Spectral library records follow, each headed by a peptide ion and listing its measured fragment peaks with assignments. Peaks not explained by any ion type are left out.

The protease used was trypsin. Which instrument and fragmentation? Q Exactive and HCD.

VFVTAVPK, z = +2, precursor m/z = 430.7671
[70.0657,10%] "imm P"; [72.0814,100%] "imm V"
[84.0813,6%] "imm K-17"; [101.1077,2%] "imm K"
[120.0810,68%] "imm F"; [129.1023,10%] "y(1)-18"
[130.0863,2%] "y(1)-17"; [143.1180,6%] "internal-AV-28"
[147.1128,7%] "y(1)"; [171.1128,3%] "internal-AV"
[173.0918,3%] "internal-TA"; [173.1287,2%] "internal-VT-28"
[183.1129,3%] "internal-VT-18"; [201.1232,4%] "internal-VT"
[219.1491,60%] "a(2)"; [226.1548,8%] "y(2)-18"
[227.1389,2%] "y(2)-17"; [244.1654,66%] "y(2)"
[247.1439,24%] "b(2)"; [249.1597,3%] "y(5)-18^2+"
[254.1497,14%] "internal-VTA-18"; [272.1602,9%] "internal-VTA"
[343.2337,9%] "y(3)"; [348.1919,2%] "internal-FVT"
[371.2288,4%] "internal-VTAV"; [414.2717,3%] "y(4)"
[419.2286,5%] "internal-FVTA"; [490.3020,1%] "a(5)"
[500.2884,2%] "b(5)-18"; [515.3189,11%] "y(5)"
[518.2972,2%] "b(5)"; [614.3871,16%] "y(6)"
[761.4553,4%] "y(7)"
Certainty: 0.99

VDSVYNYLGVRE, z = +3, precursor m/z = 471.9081
[112.0872,2%] "imm R-17"; [129.1024,11%] "internal-GV-28"
[130.0500,2%] "y(1)-18"; [136.0758,100%] "imm Y"
[157.0972,3%] "internal-GV"; [187.1078,8%] "a(2)"
[203.0662,2%] "internal-DS"; [215.1028,9%] "b(2)"
[235.1444,2%] "internal-VY-28"; [250.1187,3%] "internal-YN-28"
[263.1392,2%] "internal-VY"; [270.1811,2%] "internal-LGV"
[278.1136,10%] "internal-YN"; [284.1241,15%] "b(3)-18"
[287.1350,11%] "y(2)-17"; [302.1348,9%] "b(3)"
[304.1615,3%] "y(2)"; [313.1982,4%] "internal-GVR"
[373.2086,3%] "a(4)"; [377.1817,3%] "internal-VYN"
[383.1926,7%] "b(4)-18"; [401.2031,4%] "b(4)"
[403.2303,4%] "y(3)"; [441.1767,2%] "internal-YNY"
[460.2515,82%] "y(4)"; [465.1971,3%] "internal-DSVY"
[546.2557,2%] "b(5)-18"; [573.3359,27%] "y(5)"
[660.3000,2%] "b(6)-18"; [661.2835,2%] "b(6)-17"
[678.3084,4%] "b(6)"; [736.3984,6%] "y(6)"
[841.3730,2%] "b(7)"; [850.4410,3%] "y(7)"
[996.4796,2%] "y(8)-17"; [1013.5059,3%] "y(8)"
Certainty: 0.99

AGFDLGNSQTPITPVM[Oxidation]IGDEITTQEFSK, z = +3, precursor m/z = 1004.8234
[211.1441,10%] "internal-PI"; [215.1390,7%] "internal-IT"
[230.1132,7%] "internal-QT"; [233.1317,20%] "internal-M[Oxidation]I-28"
[234.1448,26%] "y(2)"; [261.1268,9%] "internal-M[Oxidation]I"
[263.1024,7%] "internal-FD"; [280.1653,9%] "internal-TPV-18"
[294.1811,13%] "internal-TPI-18"; [298.1761,9%] "internal-TPV"
[312.1916,26%] "internal-TPI"; [320.1239,10%] "internal-GFD"
[344.1638,100%] "internal-PVM[Oxidation]"; [381.2130,35%] "y(3)"
[391.1609,22%] "b(4)"; [415.1826,7%] "internal-IGDE"
[445.2117,17%] "internal-TPVM[Oxidation]"; [457.2481,17%] "internal-PVM[Oxidation]I"
[476.2510,11%] "a(5)"; [504.2452,12%] "b(5)"
[510.2563,25%] "y(4)"; [621.2892,7%] "y(5)-17"
[629.2952,11%] "internal-PVM[Oxidation]IGD"; [638.3142,16%] "y(5)"
[655.3497,7%] "internal-PITPVM[Oxidation]"; [658.2822,12%] "b(7)-17"
[675.3076,10%] "b(7)"; [739.3619,29%] "y(6)"
[745.3192,7%] "b(8)-17"; [762.3423,8%] "b(8)"
[823.9172,7%] "y(15)-64^2+"; [824.4189,9%] "y(15)-64^2+ isotope"
[840.4094,63%] "y(7)"; [855.9164,24%] "y(15)^2+"
[856.4208,29%] "y(15)^2+ isotope"; [873.3735,8%] "b(9)-17"
[890.3985,7%] "b(9)"; [906.4408,13%] "y(16)^2+"
[953.4937,27%] "y(8)"; [973.4355,20%] "b(10)-18"
[974.4280,25%] "b(10)-17"; [991.4472,35%] "b(10)"
[1082.5358,19%] "y(9)"; [1183.5751,8%] "b(12)-18"
[1197.5634,25%] "y(10)"; [1201.5837,14%] "b(12)"
[1254.5852,91%] "y(11)"; [1284.6215,17%] "b(13)-18"
[1285.6204,19%] "b(13)-18 isotope"; [1302.6323,22%] "b(13)"
[1367.6694,37%] "y(12)"; [1450.7047,15%] "y(13)-64"
[1514.7047,18%] "y(13)"; [1515.7059,19%] "y(13) isotope"
[1646.8250,12%] "y(15)-64"; [1647.8289,13%] "y(15)-64 isotope"
[1710.8279,18%] "y(15)"; [1711.8267,21%] "y(15) isotope"
Certainty: 0.99

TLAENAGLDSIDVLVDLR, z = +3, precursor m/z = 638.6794
[143.1177,7%] "internal-GL-28"; [158.0925,3%] "y(1)-17"
[171.1126,4%] "internal-GL"; [173.1283,14%] "internal-SI-28"
[175.1188,18%] "y(1)"; [183.1130,3%] "internal-SI-18"
[185.1646,13%] "internal-VL-28"; [186.0871,5%] "internal-NA"
[187.1075,13%] "internal-DV-28"; [187.1439,37%] "a(2)"
[197.1289,2%] "b(2)-18"; [201.0870,6%] "internal-AE"
[201.1231,12%] "internal-SI"; [203.0664,3%] "internal-DS"
[213.1597,8%] "internal-VL"; [215.1024,6%] "internal-DV"
[215.1387,23%] "b(2)"; [229.1179,12%] "internal-LD"
[243.1091,2%] "internal-NAG"; [271.1764,5%] "y(2)-17"
[286.1396,4%] "internal-GLD"; [286.1757,4%] "b(3)"
[288.2026,100%] "y(2)"; [298.1401,3%] "internal-LDS-18"
[315.1295,8%] "internal-AEN"; [316.1506,7%] "internal-LDS"
[328.1859,6%] "internal-IDV"; [386.1670,3%] "internal-AENA"
[386.2053,3%] "y(3)-17"; [403.2297,15%] "y(3)"
[415.2202,5%] "b(4)"; [431.1774,4%] "internal-DSID"
[502.2980,36%] "y(4)"; [511.2523,3%] "b(5)-18"
[512.2360,3%] "b(5)-17"; [529.2629,4%] "b(5)"
[582.2895,4%] "b(6)-18"; [583.2692,4%] "b(6)-17"
[600.3002,6%] "b(6)"; [615.3817,48%] "y(5)"
[640.2914,6%] "b(7)-17"; [657.3193,5%] "b(7)"
[714.4501,20%] "y(6)"; [753.3788,5%] "b(8)-17"
[770.3989,4%] "b(8)"; [829.4769,58%] "y(7)"
[885.4301,5%] "b(9)"; [942.5624,6%] "y(8)"
[954.4502,6%] "b(10)-18"; [972.4638,4%] "b(10)"
[1029.5968,6%] "y(9)"; [1144.6196,7%] "y(10)"
[1200.5771,4%] "b(12)"
Certainty: 0.99

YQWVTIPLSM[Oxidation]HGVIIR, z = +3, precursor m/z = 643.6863
[136.0757,100%] "imm Y"; [159.0917,23%] "imm W"
[175.1191,12%] "y(1)"; [183.1129,22%] "internal-VT-18"
[183.1493,13%] "internal-IP-28"; [187.1441,14%] "internal-TI-28"
[197.1285,4%] "internal-TI-18"; [199.1806,4%] "internal-II-28"
[201.1235,45%] "internal-VT"; [211.1442,8%] "internal-IP"
[215.1390,16%] "internal-TI"; [227.1752,4%] "internal-II"
[258.1599,19%] "internal-WV-28"; [264.1341,3%] "a(2)"
[275.1026,14%] "b(2)-17"; [286.1550,18%] "internal-WV"
[288.2024,4%] "y(2)"; [292.1292,54%] "b(2)"
[298.1762,4%] "internal-PLS"; [347.7218,3%] "y(6)^2+"
[369.1923,20%] "internal-WVT-18"; [387.2029,18%] "internal-WVT"
[401.2869,5%] "y(3)"; [464.7563,7%] "y(8)^2+"
[478.2091,8%] "b(3)"; [521.3002,4%] "y(9)^2+"
[537.8251,18%] "y(10)-64^2+"; [557.3778,10%] "y(5)"
[569.8243,51%] "y(10)^2+"; [626.3660,3%] "y(11)^2+"
[626.8679,5%] "y(11)^2+ isotope"; [694.4355,9%] "y(6)"
[864.5062,9%] "y(8)-64"; [928.5059,7%] "y(8)"
[1074.6428,36%] "y(10)-64"; [1138.6409,38%] "y(10)"
[1288.7794,6%] "y(12)-64"; [1352.7736,4%] "y(12)"
Certainty: 0.99